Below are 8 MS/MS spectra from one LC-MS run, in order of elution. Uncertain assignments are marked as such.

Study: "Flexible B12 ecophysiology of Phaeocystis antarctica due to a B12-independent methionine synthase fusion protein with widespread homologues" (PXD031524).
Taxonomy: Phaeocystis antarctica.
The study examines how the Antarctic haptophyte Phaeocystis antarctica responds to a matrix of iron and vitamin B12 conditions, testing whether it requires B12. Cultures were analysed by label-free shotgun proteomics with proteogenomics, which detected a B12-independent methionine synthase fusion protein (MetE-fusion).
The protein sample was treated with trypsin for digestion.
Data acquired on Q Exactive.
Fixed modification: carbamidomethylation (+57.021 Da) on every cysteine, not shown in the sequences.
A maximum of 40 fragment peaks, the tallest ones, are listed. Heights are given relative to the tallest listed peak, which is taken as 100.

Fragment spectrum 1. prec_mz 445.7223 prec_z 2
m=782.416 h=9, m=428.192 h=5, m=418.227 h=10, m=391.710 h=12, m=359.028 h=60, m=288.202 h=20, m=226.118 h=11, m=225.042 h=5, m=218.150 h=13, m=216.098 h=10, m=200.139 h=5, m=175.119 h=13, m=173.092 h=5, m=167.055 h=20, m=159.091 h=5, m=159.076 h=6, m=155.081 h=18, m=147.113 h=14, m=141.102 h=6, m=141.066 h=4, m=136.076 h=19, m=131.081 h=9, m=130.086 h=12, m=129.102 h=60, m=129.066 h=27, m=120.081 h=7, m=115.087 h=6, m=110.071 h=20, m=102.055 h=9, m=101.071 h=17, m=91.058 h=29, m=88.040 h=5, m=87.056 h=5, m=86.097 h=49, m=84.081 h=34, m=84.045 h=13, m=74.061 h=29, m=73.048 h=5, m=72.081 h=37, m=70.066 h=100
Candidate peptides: {"TNAWAEAK": "probable"}
Mass error: +0.7 ppm
Measured neutral mass: 889.430 Da
What each peak is: 147.11 y1 +K, 218.15 y2 +A, 418.23 y4 +AE, 216.10 b2 +TN, 129.10 y1-18, 130.09 y1-17, 200.14 y2-18, 74.06 a1, 84.05 imm E-18, 84.08 imm K-17, 87.06 imm N, 102.06 imm E, 159.09 imm W

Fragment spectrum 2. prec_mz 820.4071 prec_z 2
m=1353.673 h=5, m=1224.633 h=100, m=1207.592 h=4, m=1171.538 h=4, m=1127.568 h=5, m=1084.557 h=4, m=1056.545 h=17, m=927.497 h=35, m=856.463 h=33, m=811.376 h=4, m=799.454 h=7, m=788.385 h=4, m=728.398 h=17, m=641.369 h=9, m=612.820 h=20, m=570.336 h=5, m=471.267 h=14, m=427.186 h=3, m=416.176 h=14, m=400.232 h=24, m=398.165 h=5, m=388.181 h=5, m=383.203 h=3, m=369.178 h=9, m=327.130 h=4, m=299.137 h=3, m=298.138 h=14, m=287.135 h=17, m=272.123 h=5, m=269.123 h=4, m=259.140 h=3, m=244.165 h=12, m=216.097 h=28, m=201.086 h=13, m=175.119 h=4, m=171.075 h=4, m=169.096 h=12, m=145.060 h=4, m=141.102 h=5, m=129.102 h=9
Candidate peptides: {"SGAAEPAEAGASAVAPGAR": "secure"}
Mass error: +2.1 ppm
Measured neutral mass: 1638.800 Da
What each peak is: 175.12 y1 +R, 400.23 y4 +PGA, 471.27 y5 +A, 570.34 y6 +V, 641.37 y7 +A, 728.40 y8 +S, 856.46 y10 +GA, 927.50 y11 +A, 1056.55 y12 +E, 1127.57 y13 +A, 1224.63 y14 +P, 612.82 y14^2+, 1353.67 y15 +E, 145.06 b2 +SG, 216.10 b3 +A, 287.14 b4 +A, 416.18 b5 +E, 383.20 y4-17, 1207.59 y14-17, 269.12 b4-18, 398.17 b5-18, 259.14 a4, 388.18 a5, 141.10 PA-28 internal, 169.10 PA internal, 201.09 AE internal, 272.12 AAE internal, 298.14 AEP internal, 369.18 AAEP internal

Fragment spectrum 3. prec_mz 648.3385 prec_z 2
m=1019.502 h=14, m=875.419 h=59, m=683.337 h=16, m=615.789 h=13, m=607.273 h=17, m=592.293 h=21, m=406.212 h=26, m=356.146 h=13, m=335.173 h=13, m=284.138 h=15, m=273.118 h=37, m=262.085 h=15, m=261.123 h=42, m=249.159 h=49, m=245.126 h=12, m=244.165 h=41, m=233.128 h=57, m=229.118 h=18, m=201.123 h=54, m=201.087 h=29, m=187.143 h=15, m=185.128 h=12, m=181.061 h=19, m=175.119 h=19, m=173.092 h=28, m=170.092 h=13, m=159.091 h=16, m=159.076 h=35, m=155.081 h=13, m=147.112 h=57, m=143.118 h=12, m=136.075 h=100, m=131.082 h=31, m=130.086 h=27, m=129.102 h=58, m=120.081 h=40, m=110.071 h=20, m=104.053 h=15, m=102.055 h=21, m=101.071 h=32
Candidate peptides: {"YLGSMEGAILGGK": "uncertain"}
Measured neutral mass: 1294.662 Da
What each peak is: 147.11 y1 +K, 1019.50 y11, 129.10 y1-18, 130.09 y1-17, 249.16 a2, 102.06 imm E, 104.05 imm M, 136.08 imm Y
Likely also present: SANM[Oxidation]PWWAGMK/2 at m/z 647.79, with 159.08 b2, 273.12 b3, 335.17 y3, 406.21 y4, 592.29 y5, 875.42 y7

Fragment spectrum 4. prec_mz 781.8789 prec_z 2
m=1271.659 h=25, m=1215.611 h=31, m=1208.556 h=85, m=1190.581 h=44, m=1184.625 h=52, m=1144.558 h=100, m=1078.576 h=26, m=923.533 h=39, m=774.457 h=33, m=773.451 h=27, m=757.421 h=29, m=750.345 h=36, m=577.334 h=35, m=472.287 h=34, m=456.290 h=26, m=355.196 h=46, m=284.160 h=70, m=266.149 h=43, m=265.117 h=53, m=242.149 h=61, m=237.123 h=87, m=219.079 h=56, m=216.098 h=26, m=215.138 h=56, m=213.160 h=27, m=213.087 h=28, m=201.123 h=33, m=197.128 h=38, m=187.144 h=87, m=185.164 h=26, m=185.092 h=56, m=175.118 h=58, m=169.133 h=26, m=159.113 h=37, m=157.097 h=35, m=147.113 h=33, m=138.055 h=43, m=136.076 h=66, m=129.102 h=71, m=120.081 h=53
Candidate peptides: {"SPVAPDVDLEFM[Oxidation]AR": "probable"}
Mass error: -0.9 ppm
Measured neutral mass: 1561.743 Da
What each peak is: 175.12 y1 +R, 1208.56 y10, 185.09 b2 +SP, 284.16 b3 +V, 355.20 b4 +A, 1144.56 y10-64, 266.15 b3-18, 157.10 a2, 120.08 imm F

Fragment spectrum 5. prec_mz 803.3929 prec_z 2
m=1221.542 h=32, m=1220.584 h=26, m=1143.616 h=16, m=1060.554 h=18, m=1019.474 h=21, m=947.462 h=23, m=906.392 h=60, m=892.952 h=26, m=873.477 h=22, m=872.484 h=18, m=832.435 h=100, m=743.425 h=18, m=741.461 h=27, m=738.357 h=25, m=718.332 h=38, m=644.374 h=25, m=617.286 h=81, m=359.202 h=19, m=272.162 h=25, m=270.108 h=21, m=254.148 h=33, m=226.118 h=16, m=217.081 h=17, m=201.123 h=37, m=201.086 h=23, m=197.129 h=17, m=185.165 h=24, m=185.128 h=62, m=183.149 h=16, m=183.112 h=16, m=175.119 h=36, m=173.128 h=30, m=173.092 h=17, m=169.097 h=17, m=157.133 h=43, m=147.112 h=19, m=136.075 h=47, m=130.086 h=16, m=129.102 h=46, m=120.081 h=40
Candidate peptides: {"ALSLSDLGMTPNSDGK": "secure"}
Mass error: -0.2 ppm
Measured neutral mass: 1604.771 Da
What each peak is: 147.11 y1 +K, 617.29 y6, 718.33 y7 +T, 906.39 y9 +GM, 1019.47 y10 +L, 1221.54 y12 +SD, 185.13 b2 +AL, 272.16 b3 +S, 129.10 y1-18, 130.09 y1-17, 254.15 b3-18, 157.13 a2

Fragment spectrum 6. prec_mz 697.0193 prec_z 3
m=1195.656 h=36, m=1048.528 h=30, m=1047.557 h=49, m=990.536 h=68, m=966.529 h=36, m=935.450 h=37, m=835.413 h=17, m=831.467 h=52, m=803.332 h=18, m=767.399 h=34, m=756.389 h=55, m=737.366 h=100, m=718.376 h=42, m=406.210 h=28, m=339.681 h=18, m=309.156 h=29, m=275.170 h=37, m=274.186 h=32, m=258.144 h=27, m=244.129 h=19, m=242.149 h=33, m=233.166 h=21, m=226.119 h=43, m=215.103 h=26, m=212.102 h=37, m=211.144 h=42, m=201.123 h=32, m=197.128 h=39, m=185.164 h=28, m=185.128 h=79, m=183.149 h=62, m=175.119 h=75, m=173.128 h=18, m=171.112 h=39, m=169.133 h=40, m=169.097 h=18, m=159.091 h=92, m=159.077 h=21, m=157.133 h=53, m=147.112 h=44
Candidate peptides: {"IAANPQTAPLLM[Oxidation]DPSFMQK": "probable"}
Mass error: -1.1 ppm
Measured neutral mass: 2088.036 Da
What each peak is: 147.11 y1 +K, 275.17 y2 +Q, 406.21 y3 +M, 737.37 y6 +PSF, 185.13 b2 +IA, 767.40 b8, 258.14 y2-17, 157.13 a2

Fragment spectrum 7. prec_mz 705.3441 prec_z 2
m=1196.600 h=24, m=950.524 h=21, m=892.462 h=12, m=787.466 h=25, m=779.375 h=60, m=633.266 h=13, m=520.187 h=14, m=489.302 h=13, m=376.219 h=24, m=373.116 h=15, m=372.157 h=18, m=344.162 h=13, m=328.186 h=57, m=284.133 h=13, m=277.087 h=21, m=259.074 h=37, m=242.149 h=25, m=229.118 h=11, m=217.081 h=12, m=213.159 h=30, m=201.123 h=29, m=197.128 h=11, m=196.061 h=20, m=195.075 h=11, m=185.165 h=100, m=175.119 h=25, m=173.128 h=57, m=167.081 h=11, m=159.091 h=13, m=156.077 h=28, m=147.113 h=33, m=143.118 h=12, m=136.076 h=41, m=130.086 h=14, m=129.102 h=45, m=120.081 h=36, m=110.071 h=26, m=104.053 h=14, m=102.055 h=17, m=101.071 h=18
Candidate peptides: {"EM[Oxidation]IQIPCDFLK": "probable"}
Mass error: +0.4 ppm
Measured neutral mass: 1408.674 Da
What each peak is: 147.11 y1 +K, 779.38 y6, 892.46 y7 +I, 277.09 b2 +EM[Oxidation], 129.10 y1-18, 130.09 y1-17, 259.07 b2-18, 372.16 b3-18, 102.06 a1, 373.12 PCD internal, 520.19 PCDF internal, 633.27 PCDFL internal, 101.07 imm Q, 104.05 imm M, 120.08 imm F

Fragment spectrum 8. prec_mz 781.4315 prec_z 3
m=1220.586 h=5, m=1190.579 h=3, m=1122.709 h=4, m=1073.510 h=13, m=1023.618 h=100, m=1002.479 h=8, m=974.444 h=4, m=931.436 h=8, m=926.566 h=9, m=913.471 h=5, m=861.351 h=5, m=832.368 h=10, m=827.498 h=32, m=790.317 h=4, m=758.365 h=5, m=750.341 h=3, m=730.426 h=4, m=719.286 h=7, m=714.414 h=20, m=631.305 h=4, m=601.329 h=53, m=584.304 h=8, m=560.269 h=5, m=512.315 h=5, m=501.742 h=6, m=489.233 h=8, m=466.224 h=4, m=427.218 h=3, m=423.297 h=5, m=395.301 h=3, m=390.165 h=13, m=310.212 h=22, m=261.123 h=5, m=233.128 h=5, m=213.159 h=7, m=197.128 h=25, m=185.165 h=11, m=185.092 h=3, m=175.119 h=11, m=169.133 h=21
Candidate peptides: {"LVDDPYEVAAFVPVLLPSLER": "probable"}
Mass error: +6.7 ppm
Measured neutral mass: 2341.273 Da
What each peak is: 175.12 y1 +R, 601.33 y5, 714.41 y6 +L, 827.50 y7 +L, 926.57 y8 +V, 1023.62 y9 +P, 512.32 y9^2+, 213.16 b2 +LV, 832.37 b7, 931.44 b8 +V, 1002.48 b9 +A, 1073.51 b10 +A, 1220.59 b11 +F, 584.30 y5-17, 185.17 a2, 169.13 VP-28 internal, 185.09 PS internal, 197.13 VP internal, 233.13 PY-28 internal, 261.12 PY internal, 310.21 PVL internal, 390.17 PYE internal, 423.30 PVLL internal, 427.22 PSLE internal, 489.23 PYEV internal, 560.27 PYEVA internal, 631.31 PYEVAA internal